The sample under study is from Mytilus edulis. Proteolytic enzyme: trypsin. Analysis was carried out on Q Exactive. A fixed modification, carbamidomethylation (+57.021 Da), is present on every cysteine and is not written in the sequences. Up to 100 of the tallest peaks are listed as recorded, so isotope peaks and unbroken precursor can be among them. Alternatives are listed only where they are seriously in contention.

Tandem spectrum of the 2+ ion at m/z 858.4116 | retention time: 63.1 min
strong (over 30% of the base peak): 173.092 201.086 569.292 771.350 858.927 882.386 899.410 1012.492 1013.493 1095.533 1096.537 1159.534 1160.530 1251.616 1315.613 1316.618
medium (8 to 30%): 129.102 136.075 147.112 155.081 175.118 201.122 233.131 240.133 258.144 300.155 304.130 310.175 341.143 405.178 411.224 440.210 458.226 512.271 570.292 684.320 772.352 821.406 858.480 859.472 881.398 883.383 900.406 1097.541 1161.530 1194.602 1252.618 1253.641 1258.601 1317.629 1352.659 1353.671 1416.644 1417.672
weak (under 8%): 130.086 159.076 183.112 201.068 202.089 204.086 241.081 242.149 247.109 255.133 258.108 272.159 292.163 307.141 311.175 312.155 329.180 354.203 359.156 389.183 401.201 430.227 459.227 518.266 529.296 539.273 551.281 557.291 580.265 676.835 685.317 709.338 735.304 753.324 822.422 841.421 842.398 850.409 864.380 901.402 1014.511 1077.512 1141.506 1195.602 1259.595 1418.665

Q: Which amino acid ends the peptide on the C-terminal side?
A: Lysine, i.e. K.

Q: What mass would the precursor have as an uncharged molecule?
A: 1714.809 Da, obtained as 2 × (m/z − 1.00728).

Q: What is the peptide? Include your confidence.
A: AEVTGVM[Oxidation]IQSDGTTYK 99%

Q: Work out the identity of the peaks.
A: y1-H2O at 129.102, y1-NH3 at 130.086, immonium Y at 136.075, y1 at 147.112, TG internal at 159.076, a2 at 173.092, VT-H2O internal at 183.112, b2 at 201.086, VT internal at 201.122, b2 isotope at 202.089, VTG-H2O internal at 240.133, IQ internal at 242.149, VM[Oxidation] internal at 247.109, VTG internal at 258.144, a3 at 272.159, y2-H2O at 292.163, b3 at 300.155, GVM[Oxidation] internal at 304.130, y2 at 310.175, y2 isotope at 311.175, IQS internal at 329.180, M[Oxidation]IQ internal at 389.183, b4 at 401.201, TGVM[Oxidation] internal at 405.178, y3 at 411.224, a5 at 430.227, b5-H2O at 440.210, b5 at 458.226, b5 isotope at 459.227, y4 at 512.271, a6 at 529.296, y5-H2O at 551.281, b6 at 557.291, y5 at 569.292, y5 isotope at 570.292, y10 2+ at 580.265, y6 at 684.320, y7 at 771.350, y7 isotope at 772.352, y8-H2O at 881.398, y8-NH3 at 882.386, y8-NH3 isotope at 883.383, y8 at 899.410, y8 isotope at 900.406, y8 2nd isotope at 901.402, y9 at 1012.492, y9 isotope at 1013.493, y10-CH4SO at 1095.533, y10-CH4SO isotope at 1096.537, y10-CH4SO 2nd isotope at 1097.541, y10-H2O at 1141.506, y10 at 1159.534, y10 isotope at 1160.530, y10 2nd isotope at 1161.530, y11-CH4SO at 1194.602, y11-CH4SO isotope at 1195.602, y12-CH4SO at 1251.616, y12-CH4SO isotope at 1252.618, y11 at 1258.601, y11 isotope at 1259.595, y12 at 1315.613, y12 isotope at 1316.618, y12 2nd isotope at 1317.629, y13-CH4SO at 1352.659, y13-CH4SO isotope at 1353.671